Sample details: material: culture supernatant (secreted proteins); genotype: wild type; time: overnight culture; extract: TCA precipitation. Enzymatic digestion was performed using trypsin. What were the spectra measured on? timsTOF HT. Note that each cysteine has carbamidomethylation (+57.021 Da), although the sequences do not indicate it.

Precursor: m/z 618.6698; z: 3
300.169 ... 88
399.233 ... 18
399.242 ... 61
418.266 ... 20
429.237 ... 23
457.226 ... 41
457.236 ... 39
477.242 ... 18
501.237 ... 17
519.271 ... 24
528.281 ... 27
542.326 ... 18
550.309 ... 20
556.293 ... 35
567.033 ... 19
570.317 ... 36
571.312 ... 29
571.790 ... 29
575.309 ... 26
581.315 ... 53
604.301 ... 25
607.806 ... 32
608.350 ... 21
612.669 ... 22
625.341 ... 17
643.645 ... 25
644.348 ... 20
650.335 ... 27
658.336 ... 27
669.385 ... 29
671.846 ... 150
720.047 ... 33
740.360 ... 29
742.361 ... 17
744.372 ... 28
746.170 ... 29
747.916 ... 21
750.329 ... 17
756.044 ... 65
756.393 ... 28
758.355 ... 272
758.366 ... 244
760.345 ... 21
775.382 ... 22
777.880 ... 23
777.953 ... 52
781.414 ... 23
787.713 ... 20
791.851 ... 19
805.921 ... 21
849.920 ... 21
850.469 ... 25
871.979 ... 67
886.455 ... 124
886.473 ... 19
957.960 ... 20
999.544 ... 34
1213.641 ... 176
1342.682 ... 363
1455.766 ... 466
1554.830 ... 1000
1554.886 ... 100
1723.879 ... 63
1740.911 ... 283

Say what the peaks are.
758.366 y7 | 886.455 y8 | 999.544 y9 | 1213.641 y11 | 1342.682 y12 | 671.846 y12^2+ | 1455.766 y13 | 1554.830 y14 | 1740.911 y15 | 300.169 b2 | 399.242 b3 | 756.393 b6 | 740.360 y7-H2O | 1723.879 y15-NH3 | 612.669 parent-H2O^3+ | 528.281 internal WVLE

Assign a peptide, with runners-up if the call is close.
IWVLEDVLKPGNMPSR (prob. 0.99)

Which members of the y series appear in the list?
y7, y8, y9, y11, y12, y13, y14 and y15.

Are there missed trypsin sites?
It has none.

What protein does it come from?
SusC/RagA family TonB-linked outer membrane protein (D1632_03595, A0A3M7LG26), residues 359 to 374; number of other genes with the same peptide: 1.